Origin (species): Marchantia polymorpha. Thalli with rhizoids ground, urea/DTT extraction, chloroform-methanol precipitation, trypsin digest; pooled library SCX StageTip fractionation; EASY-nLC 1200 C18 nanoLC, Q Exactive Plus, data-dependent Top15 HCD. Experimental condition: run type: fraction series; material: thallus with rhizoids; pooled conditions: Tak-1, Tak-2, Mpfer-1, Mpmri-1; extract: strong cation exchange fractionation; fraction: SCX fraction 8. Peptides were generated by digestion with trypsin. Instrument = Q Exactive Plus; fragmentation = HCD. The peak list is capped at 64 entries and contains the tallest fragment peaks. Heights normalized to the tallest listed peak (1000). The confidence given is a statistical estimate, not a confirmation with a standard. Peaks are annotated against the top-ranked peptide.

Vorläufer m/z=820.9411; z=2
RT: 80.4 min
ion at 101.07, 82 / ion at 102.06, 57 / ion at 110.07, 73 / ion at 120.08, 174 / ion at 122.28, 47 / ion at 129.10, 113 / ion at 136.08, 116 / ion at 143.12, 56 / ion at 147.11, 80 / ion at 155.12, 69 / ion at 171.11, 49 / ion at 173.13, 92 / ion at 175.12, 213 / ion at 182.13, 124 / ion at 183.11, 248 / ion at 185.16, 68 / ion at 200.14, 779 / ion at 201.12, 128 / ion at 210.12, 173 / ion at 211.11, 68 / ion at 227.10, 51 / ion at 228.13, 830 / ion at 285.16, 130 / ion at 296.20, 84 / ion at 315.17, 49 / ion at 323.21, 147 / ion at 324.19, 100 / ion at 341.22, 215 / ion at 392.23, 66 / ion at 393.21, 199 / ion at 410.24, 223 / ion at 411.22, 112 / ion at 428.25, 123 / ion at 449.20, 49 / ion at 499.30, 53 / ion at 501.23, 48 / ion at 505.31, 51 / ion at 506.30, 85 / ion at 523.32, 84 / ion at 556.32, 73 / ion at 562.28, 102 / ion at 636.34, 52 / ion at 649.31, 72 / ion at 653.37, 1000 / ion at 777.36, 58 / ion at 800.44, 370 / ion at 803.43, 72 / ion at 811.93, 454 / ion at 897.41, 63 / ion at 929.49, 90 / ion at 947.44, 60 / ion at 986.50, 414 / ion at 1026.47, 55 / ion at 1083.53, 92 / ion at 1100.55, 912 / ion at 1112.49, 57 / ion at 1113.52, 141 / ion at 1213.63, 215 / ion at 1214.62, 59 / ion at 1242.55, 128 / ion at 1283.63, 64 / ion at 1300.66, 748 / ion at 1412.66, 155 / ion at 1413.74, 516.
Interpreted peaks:
  175.12 y1+
  499.30 y4+
  556.32 y5+
  653.37 y6+
  800.44 y7+
  929.49 y8+
  986.50 y9+
  1100.55 y10+
  1213.63 y11+
  1300.66 y12+
  1413.74 y13+
  228.13 b2+
  341.22 b3+
  428.25 b4+
  636.34 y6-NH3+
  1283.63 y12-NH3+
  210.12 b2-H2O+
  211.11 b2-NH3+
  323.21 b3-H2O+
  324.19 b3-NH3+
  410.24 b4-H2O+
  411.22 b4-NH3+
  523.32 b5-H2O+
  101.07 a1+
  200.14 a2+
  811.93 precursor-H2O++
  173.13 IS-CO internal
  183.11 IS-H2O internal
  201.12 IS internal
  285.16 ING internal
  315.17 SIN internal
  102.06 immonium E
  120.08 immonium F
Best hit: QVISINGEFPGPNIR - 0.99
Modified residues: none
Elemental formula: C73H117N21O22
Monoisotopic mass: 1639.8682 Da
Matched intensity: 78%
Cleavages seen: 11 of 14
Measured neutral mass: 1639.868 Da
Residues whose order the peaks leave open: Q1-V2, P12-I14